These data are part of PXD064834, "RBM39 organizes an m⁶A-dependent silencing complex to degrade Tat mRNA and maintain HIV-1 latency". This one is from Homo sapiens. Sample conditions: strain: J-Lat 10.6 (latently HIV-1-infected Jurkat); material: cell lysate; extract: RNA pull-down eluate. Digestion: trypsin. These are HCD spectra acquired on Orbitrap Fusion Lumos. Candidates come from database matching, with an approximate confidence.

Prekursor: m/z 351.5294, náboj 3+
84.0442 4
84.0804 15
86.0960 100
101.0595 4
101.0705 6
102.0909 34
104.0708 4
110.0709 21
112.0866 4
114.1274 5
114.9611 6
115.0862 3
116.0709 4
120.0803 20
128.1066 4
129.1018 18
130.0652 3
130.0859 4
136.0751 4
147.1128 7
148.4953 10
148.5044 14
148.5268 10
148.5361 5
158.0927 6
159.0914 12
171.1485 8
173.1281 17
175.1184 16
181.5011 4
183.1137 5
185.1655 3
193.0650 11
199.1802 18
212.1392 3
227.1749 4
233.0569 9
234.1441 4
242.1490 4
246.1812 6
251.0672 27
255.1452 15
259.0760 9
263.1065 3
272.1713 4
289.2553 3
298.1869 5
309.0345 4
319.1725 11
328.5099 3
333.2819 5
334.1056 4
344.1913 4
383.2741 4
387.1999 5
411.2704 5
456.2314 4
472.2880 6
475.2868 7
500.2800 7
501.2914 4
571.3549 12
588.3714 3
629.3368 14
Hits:
1. (fo)-RLLWHGSR, probability 0.50
Peak identities: 86.0960 -> imm. L/I; 110.0709 -> imm. H; 112.0866 -> imm. R-NH3; 158.0927 -> y1-NH3; 159.0914 -> imm. W; 175.1184 -> y1; 298.1869 -> b2; 319.1725 -> y3; 383.2741 -> a3; 411.2704 -> b3; 456.2314 -> y4